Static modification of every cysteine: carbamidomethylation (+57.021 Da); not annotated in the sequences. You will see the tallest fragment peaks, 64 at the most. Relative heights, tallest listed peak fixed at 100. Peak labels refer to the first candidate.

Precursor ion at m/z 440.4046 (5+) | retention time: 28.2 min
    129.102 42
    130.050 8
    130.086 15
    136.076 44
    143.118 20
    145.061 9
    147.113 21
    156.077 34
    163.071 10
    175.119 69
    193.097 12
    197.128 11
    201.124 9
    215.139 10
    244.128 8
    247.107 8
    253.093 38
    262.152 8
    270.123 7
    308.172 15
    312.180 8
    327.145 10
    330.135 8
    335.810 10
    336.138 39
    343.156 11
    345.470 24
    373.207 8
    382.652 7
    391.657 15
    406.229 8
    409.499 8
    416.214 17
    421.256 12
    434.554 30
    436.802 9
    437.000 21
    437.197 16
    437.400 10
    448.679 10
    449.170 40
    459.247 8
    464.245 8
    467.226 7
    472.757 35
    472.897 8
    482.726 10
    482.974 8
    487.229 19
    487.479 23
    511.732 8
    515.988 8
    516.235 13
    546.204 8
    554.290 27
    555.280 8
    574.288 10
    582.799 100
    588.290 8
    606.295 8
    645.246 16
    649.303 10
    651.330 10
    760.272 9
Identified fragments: y1 +R 175.12, y2 +H 312.18, y3 +F 459.25, y4 +E 588.29, y6^2 +SR 416.21, y7^2 +I 472.76, y8^2 +Y 554.29, y9^2 +G 582.80, y10^2 +H 651.33, y10^3 434.55, y11^3 +D 472.90, y15^3 649.30, b2 +HN(deam) 253.09, b6^2 391.66, b7^2 +D 449.17, b8^3 +H 345.47, y7-NH3^2 464.25, y9-NH3^2 574.29, b6-H2O^2 382.65, p-H2O^5 436.80, p-NH3^5 437.00, int(IS) 201.12, imm Y 136.08, p-NH3^5 isotope 437.20, p-NH3^5 2nd isotope 437.40
Shortlist:
- HN(deam)ERQ(deam)DDHGYISREFHR - more likely than not
- HN(deam)ERQDDHGYISREFHR via the M+1 peak - less likely
Deamidation and a 13C precursor both add about 1 Da.
Protein: Alpha-crystallin A chain (CRYAA, P02489) | Position in protein: 100-116 | Taxon: Homo sapiens | Measured neutral mass: 2196.987 Da

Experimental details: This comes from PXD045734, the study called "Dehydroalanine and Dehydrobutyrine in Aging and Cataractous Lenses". Derived from Homo sapiens. Recorded for this sample: material: lens fiber cells; extract: urea-insoluble fraction; lens region: outer nucleus. Cleavage enzyme: trypsin. Instrument used: Q Exactive. Fragmentation used: HCD.